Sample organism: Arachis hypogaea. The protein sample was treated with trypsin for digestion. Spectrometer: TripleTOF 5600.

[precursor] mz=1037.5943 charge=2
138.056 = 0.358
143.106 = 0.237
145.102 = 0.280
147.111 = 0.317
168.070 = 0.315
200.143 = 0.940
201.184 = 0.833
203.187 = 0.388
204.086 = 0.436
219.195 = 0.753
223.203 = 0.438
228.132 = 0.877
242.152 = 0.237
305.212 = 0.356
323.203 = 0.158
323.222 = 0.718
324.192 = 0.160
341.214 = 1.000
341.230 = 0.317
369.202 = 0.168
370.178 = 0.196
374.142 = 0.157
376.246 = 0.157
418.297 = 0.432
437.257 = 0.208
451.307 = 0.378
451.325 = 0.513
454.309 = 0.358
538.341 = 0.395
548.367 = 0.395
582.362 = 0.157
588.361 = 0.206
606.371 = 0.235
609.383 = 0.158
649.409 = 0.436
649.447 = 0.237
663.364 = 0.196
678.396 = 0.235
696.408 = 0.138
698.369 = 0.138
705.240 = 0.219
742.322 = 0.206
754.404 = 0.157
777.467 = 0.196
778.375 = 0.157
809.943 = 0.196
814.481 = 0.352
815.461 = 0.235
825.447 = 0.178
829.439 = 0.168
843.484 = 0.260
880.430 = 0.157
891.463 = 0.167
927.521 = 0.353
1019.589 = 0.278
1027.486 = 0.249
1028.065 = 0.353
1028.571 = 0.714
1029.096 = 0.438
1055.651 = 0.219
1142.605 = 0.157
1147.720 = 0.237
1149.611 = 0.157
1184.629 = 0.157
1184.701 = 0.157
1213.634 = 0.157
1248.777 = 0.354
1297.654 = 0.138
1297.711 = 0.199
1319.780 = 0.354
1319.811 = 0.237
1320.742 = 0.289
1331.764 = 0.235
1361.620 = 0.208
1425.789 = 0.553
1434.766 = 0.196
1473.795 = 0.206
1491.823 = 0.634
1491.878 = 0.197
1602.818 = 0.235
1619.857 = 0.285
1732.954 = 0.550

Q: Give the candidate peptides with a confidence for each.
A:
1. (+304.21)-ITSHALQELQPTK(+304.21) (98%)

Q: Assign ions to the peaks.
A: 451.325: y1; 649.409: y3; 777.467: y4; 1019.589: y6; 1331.764: y9; 418.297: b1; 606.371: b3; 814.481: b5; 1184.629: b8; 1297.711: b9; 1425.789: b10; 588.361: b3-H2O; 1029.096: parent-NH3++; 305.212: whole tag

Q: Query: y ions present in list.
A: y1, y3, y4, y6 and y9.

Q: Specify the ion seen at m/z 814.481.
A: The peak at m/z 814.481 comes from b5, that is, the first 5 residues (ITSHA), charge 1+.

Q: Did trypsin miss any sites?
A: There are none.

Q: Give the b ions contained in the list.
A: b1, b3, b5, b8, b9 and b10.